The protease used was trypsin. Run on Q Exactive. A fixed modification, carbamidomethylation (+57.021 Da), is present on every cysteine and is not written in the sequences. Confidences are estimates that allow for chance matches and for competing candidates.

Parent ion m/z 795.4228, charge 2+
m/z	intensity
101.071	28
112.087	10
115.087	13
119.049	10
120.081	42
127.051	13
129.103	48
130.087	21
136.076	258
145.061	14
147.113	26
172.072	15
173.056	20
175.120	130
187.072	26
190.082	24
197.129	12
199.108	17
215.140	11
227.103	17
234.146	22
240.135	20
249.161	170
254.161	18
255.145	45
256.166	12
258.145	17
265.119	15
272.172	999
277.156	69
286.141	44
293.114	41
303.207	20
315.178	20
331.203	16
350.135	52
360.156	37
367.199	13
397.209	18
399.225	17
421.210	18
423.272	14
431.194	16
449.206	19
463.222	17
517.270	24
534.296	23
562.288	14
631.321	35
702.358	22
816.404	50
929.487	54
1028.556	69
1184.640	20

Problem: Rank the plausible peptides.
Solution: LYEGVVLNAPFDPR [99%]

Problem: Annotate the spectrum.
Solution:
  112.087 imm. R-NH3
  120.081 imm. F
  136.076 imm. Y
  175.120 y1+
  187.072 EG internal
  249.161 a2+
  254.161 y2-H2O+
  255.145 y2-NH3+
  256.166 GVV internal
  265.119 YE-CO internal
  272.172 y2+
  277.156 b2+
  286.141 EGV internal
  293.114 YE internal
  350.135 YEG internal
  360.156 PFD internal
  431.194 APFD internal
  449.206 YEGV internal
  463.222 b4+
  534.296 a5+
  562.288 b5+
  631.321 y5+
  702.358 y6+
  816.404 y7+
  929.487 y8+
  1028.556 y9+
  1184.640 y11+

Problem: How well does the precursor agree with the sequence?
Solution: The calculated m/z is 795.4197, so the error is +3.8 ppm.